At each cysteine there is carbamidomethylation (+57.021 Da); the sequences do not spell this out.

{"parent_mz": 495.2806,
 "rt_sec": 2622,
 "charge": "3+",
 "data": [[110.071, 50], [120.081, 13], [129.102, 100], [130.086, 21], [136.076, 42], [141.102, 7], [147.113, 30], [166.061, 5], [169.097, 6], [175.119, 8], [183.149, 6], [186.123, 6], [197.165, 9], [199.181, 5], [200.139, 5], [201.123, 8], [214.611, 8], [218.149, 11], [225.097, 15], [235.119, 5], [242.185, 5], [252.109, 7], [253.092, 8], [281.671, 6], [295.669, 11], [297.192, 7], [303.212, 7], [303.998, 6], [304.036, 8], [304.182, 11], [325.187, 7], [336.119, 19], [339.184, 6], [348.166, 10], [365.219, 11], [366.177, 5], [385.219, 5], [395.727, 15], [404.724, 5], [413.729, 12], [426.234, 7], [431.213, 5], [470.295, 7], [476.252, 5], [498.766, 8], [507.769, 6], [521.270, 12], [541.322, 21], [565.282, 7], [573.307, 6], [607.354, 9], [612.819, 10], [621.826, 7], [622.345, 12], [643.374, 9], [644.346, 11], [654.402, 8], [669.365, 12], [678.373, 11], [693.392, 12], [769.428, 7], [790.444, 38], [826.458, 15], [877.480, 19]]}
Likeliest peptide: KLLDHSPAKEFAK
Certainty: confident, 99%
Competing matches: -
Modifications: none | Formula: C68H110N18O19 | Calculated mass: 1482.8195 Da | Precursor mass error: +0.3 ppm | Matched intensity: 65% | Precursor neutral mass: 1482.820 Da
Marked peaks: 110.07 immonium H, 120.08 immonium F, 129.10 y(1)-H2O, 130.09 y(1)-NH3, 141.10 internal PA-CO, 147.11 y(1), 169.10 internal PA, 200.14 y(2)-H2O, 201.12 y(2)-NH3, 218.15 y(2), 225.10 internal HS, 242.19 b(2), 253.09 internal DH, 295.67 b(5)-NH3^2, 297.19 internal PAK, 304.18 b(5)^2, 339.18 b(6)-NH3^2, 365.22 y(3), 366.18 internal LDH, 395.73 y(7)^2, 426.23 internal PAKE, 470.30 b(4), 476.25 y(4)-H2O, 498.77 y(9)-H2O^2, 507.77 y(9)^2, 565.28 y(10)^2, 573.31 internal PAKEF, 607.35 b(5), 612.82 y(11)-H2O^2, 621.83 y(11)^2, 622.35 y(5), 669.37 b(12)^2, 678.37 y(12)^2, 693.39 y(6), 790.44 y(7), 877.48 y(8)

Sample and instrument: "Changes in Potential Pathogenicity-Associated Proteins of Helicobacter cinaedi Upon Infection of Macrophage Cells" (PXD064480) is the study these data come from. Material from Helicobacter cinaedi CCUG 18818 = ATCC BAA-847 was analysed. Bacterial cells lysed in SDS/urea, reduced with DTT, alkylated with iodoacetamide, trypsin digested, StageTip desalted; nanoLC on 50 cm C18 column, Q Exactive HF-X DDA top-15 HCD; Mascot and X! Tandem search. Experimental condition: strain: ATCC BAA-847. Digested with trypsin.